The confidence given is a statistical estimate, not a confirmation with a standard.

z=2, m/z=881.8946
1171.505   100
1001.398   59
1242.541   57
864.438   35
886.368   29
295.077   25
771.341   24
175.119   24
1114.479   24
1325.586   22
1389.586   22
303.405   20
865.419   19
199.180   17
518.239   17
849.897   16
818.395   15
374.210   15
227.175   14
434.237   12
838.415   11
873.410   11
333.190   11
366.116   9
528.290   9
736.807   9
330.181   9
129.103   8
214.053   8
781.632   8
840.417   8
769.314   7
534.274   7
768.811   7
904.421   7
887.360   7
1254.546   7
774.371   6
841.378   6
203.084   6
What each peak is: 175.119 is y(1), 333.190 is y(3), 434.237 is y(4), 771.341 is y(6), 886.368 is y(7), 1001.398 is y(8), 1114.479 is y(9), 1171.505 is y(10), 1242.541 is y(11), 1389.586 is y(12), 768.811 is y(13)^2, 227.175 is b(2), 374.210 is b(3), 1325.586 is y(12)-CH4SO, 736.807 is y(13)-CH4SO^2, 199.180 is a(2), 849.897 is precursor-CH4SO^2, 295.077 is internal M[+15.9949]M[+15.9949], 366.116 is internal M[+15.9949]M[+15.9949]A, 769.314 is y(13)^2 isotope
Top candidate: LLM[+15.9949]M[+15.9949]AGIDDC[+71.0371]YTSAR, very high
PTMs: oxidation on M3, oxidation on M4 and propionamide on C10
Formula: C72H119N19O26S3
Calculated monoisotopic mass: 1761.7736 Da
Precursor mass error: +0.6 ppm
Matched intensity: 69%
Bond coverage: 11 of 14
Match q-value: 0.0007
From protein: Small ribosomal subunit protein uS5 (RPS2, P15880)
Residues: 213-227
Neutral mass: 1761.775 Da

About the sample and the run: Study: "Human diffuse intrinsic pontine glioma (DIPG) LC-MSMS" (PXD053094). The analysed material came from Homo sapiens. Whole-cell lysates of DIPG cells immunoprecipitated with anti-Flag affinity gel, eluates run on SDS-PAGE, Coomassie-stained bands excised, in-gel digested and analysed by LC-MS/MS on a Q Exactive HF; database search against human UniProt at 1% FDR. Conditions of this sample: material: anti-Flag immunoprecipitate from whole-cell lysate; extract: Flag affinity pull-down, SDS-PAGE gel bands. Protein cleavage by trypsin. The spectra come from Q Exactive HF, and fragmentation was by HCD.